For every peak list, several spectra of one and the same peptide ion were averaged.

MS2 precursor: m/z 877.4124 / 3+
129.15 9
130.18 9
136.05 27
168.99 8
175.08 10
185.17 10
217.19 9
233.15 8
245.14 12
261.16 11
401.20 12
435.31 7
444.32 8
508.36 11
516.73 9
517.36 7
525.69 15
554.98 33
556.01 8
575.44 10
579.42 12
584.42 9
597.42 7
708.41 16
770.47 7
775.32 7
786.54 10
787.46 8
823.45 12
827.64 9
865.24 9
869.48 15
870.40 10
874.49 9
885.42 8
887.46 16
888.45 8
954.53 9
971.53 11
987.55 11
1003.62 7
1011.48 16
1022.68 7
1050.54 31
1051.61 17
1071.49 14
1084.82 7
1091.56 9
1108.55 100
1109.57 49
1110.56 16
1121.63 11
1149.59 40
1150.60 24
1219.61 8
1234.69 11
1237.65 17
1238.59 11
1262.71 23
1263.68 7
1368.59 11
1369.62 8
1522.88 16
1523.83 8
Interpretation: RADIQSDTYVLMEPGMDEAFVSR, 99%
Calculated mass: 2629.2152 Da | Cleavages seen: 14 of 22
Peak labels:
129.15	a1
136.05	Y immonium
175.08	y1
245.14	y2-NH3
444.32	b8 2+
508.36	y4
554.98	y10 2+
575.44	b10 2+
579.42	y5
584.42	b5
708.41	y6
786.54	b7
823.45	y7
869.48	b8-H2O
887.46	b8
888.45	b8 isotope
954.53	y8
971.53	y17-H2O 2+
1011.48	y9
1022.68	a9
1050.54	b9
1051.61	b9 isotope
1091.56	y10-NH3
1108.55	y10
1109.57	y10 isotope
1121.63	a10
1149.59	b10
1150.60	b10 isotope
1237.65	y11 or y22 2+
1262.71	b11
1263.68	b11 isotope
1368.59	y12
1369.62	y12 isotope
1522.88	b13
1523.83	b13 isotope

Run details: The sample was obtained from Zea mays. Which fragmentation method? HCD. Low-resolution MS/MS; allow 0.5 m/z on fragment masses.